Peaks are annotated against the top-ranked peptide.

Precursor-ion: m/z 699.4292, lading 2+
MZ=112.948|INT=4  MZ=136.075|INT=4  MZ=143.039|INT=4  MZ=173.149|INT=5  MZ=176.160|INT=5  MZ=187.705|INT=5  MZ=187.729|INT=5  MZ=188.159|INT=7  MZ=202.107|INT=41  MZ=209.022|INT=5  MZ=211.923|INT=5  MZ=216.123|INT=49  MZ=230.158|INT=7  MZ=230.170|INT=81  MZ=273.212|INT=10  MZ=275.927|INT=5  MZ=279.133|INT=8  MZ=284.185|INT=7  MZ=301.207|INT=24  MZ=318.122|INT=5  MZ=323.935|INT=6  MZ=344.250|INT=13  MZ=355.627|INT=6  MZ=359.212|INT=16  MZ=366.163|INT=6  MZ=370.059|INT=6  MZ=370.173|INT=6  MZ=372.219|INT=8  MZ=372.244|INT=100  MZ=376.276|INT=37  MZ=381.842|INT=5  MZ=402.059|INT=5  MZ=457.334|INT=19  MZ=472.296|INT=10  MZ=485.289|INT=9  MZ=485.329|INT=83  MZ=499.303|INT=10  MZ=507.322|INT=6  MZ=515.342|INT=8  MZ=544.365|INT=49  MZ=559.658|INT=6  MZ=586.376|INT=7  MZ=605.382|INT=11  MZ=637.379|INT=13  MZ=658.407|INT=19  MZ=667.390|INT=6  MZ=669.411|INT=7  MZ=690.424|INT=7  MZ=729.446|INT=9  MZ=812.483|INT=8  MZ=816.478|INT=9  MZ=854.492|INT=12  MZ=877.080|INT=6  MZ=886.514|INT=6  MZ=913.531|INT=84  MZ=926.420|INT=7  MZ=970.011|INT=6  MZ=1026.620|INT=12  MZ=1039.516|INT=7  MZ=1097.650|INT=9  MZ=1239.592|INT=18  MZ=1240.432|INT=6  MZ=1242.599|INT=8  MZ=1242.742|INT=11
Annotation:
| m/z | ion |
|---|---|
| 230.170 | whole tag |
| 273.212 | a1 |
| 301.207 | b1 |
| 344.250 | a2 |
| 370.173 | internal PSAN |
| 372.244 | b2 |
| 376.276 | y1 |
| 457.334 | a3 |
| 485.329 | b3 |
| 544.365 | y3 |
| 658.407 | y4 |
| 669.411 | b5 |
| 690.424 | p-H2O²⁺ |
| 729.446 | y5 |
| 816.478 | y6 |
| 854.492 | b7 |
| 913.531 | y7 |
| 1026.620 | y8 |
| 1097.650 | y9 |
Match: [+229.1629]-AAIPSANPAK[+229.1629]
Confidence: almost certain, 99%
Formula: C57[13C]8H110N14[15N]2O17
Theoretical neutral mass: 1396.8444 Da
Explained intensity: 60%
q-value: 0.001
Species: Canis lupus
Cleavage: one end was not made by the enzyme
Residues whose order the peaks leave open: P8-A9

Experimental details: Sample: Canis lupus familiaris. The peptides come from proteins digested with trypsin. The mass spectrometer used for acquisition was Orbitrap Fusion Lumos.